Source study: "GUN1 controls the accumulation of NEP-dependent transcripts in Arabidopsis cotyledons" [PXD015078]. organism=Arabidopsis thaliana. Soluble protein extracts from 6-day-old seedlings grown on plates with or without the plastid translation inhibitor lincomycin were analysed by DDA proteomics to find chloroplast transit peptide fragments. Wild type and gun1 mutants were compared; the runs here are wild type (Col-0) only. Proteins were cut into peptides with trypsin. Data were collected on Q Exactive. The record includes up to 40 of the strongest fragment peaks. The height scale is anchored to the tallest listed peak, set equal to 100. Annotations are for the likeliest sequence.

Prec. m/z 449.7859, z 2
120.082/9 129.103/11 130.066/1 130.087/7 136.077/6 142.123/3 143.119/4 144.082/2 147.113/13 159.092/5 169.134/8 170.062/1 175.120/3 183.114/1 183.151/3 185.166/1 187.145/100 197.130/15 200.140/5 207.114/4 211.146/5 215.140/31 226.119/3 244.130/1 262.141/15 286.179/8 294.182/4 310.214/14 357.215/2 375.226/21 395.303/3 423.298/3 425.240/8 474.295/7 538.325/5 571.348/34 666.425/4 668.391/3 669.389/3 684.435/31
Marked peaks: 187.145 (a2), 571.348 (y5), 215.140 (b2), 684.435 (y6), 375.226 (y3), 197.130 (b2-H2O), 262.141 (y2), 310.214 (b3-H2O), 147.113 (y1), 129.103 (y1-H2O), 286.179 (y5 2+), 425.240 (internal PVID), 474.295 (y4), 130.087 (y1-NH3), 211.146 (internal LP), 666.425 (y6-H2O), 183.151 (internal LP-CO), 423.298 (internal ILPV), 357.215 (y3-H2O), 244.130 (y2-H2O)
Rank 1: TILPVIDK
ID confidence: 99%
Next best: none close
Mods: none
Formula: C42H75N9O12
Monoisotopic mass: 897.5535 Da
Mass error: +4.1 ppm
Matched intensity: 81%
Cleavages seen: 6 of 7
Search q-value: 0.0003
Species: Arabidopsis thaliana
Order not fixed by the main ion series: T1-I2